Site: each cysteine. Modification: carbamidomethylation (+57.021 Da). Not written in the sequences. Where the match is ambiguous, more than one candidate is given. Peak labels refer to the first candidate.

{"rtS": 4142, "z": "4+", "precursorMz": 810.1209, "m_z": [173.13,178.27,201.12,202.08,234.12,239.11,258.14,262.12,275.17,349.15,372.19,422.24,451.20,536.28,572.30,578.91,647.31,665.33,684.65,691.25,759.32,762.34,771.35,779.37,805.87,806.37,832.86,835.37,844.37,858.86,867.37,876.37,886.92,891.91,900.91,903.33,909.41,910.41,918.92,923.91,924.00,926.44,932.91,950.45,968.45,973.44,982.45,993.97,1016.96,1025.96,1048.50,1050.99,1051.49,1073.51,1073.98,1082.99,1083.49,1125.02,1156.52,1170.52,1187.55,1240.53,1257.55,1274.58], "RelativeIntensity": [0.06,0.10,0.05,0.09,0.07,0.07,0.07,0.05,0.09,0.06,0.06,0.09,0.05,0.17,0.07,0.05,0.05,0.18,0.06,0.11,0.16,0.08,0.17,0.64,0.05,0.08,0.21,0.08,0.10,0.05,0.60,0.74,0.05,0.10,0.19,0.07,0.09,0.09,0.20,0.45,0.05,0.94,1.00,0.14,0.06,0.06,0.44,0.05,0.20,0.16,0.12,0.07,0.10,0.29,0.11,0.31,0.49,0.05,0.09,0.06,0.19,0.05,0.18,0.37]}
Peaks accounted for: 275.17 is y2 +QK | 422.24 is y3 +F | 536.28 is y4 +N | 665.33 is y5 +E | 779.37 is y6 +N | 926.44 is y7 +F | 1073.51 is y8 +F | 1187.55 is y9 +N | 1274.58 is y10 +S | 239.11 is b2 +HT | 691.25 is b6 | 903.33 is b8 +PD | 759.32 is b13^2 | 832.86 is b14^2 +F | 876.37 is b15^2 +S | 932.91 is b16^2 +L | 982.45 is b17^2 +V | 1025.96 is b18^2 +S | 1082.99 is b19^2 +N | 1156.52 is b20^2 +F | 771.35 is b20^3 | 258.14 is y2-NH3 | 647.31 is y5-H2O | 762.34 is y6-NH3 | 909.41 is y7-NH3 | 1170.52 is y9-NH3 | 1257.55 is y10-NH3 | 867.37 is b15-H2O^2 | 923.91 is b16-H2O^2 | 973.44 is b17-H2O^2 | 1016.96 is b18-H2O^2 | 1073.98 is b19-H2O^2 | 805.87 is parent-NH3^4 | 173.13 is internal VT-CO | 201.12 is internal VT | 202.08 is internal SN | 234.12 is internal NF-CO | 262.12 is internal NF | 349.15 is internal SNF | 910.41 is y7-NH3 iso1 | 1083.49 is b19^2 iso1
Leading candidate: HTM(+15.99)SM(+15.99)APDVTREEFSLVSNFFNENFQK (confidence 99%)
Precursor error: +0.1 ppm; Share of listed intensity explained: 83%; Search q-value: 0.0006; Protein: Origin recognition complex subunit 2 (ORC2, P32833); Location: 261-287; Neutral mass: 3236.454 Da; Residues the ladder does not order: H1-T2, M3-A6, P7-D8, V9-E13, Q26-K27

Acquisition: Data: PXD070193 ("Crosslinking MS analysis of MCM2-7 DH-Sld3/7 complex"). Organism(s): Saccharomyces cerevisiae. The digesting enzyme was trypsin. Analysis was carried out on Orbitrap Fusion Lumos.